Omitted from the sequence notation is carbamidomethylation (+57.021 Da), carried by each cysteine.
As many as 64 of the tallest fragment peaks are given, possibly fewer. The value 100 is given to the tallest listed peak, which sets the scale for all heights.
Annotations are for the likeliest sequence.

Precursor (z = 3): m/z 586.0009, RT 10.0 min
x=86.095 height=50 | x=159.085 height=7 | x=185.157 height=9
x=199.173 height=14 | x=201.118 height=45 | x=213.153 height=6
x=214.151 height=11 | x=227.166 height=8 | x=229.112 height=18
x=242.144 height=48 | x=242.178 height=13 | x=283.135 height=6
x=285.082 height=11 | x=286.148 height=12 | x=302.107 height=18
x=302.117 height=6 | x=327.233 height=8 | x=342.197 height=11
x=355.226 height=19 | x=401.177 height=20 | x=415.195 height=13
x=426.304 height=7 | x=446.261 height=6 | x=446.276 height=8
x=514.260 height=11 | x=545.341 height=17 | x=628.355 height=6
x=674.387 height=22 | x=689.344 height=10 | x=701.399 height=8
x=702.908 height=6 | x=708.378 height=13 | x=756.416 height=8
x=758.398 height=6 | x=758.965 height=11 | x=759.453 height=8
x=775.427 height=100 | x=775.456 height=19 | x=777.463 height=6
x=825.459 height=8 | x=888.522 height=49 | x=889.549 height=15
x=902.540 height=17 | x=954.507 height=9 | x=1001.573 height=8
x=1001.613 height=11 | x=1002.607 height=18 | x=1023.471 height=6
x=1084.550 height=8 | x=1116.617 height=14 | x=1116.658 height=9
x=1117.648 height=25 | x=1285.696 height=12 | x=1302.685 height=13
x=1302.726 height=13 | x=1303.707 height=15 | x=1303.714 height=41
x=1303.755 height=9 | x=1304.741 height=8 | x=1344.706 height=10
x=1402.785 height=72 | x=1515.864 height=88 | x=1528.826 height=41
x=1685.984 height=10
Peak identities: y4+ at 446.276 | y5+ at 545.341 | y6+ at 674.387 | y7+ at 775.427 | y8+ at 888.522 | y9+ at 1001.613 | y10+ at 1116.617 | y11+ at 1302.685 | y12++ at 701.399 | y7-NH3+ at 758.398 | y11-NH3+ at 1285.696 | a3+ at 214.151 | imm L/I at 86.095
Top candidate: AGILVWDLITEVNGKK (0.99)
Mods: none; Intensity explained: 28%; Bond coverage: 9 of 15; Precursor neutral mass: 1754.981 Da

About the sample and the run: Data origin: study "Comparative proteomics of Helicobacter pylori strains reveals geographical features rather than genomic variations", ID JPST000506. Recorded for this sample: organism: Helicobacter pylori. Protease for the digest: trypsin.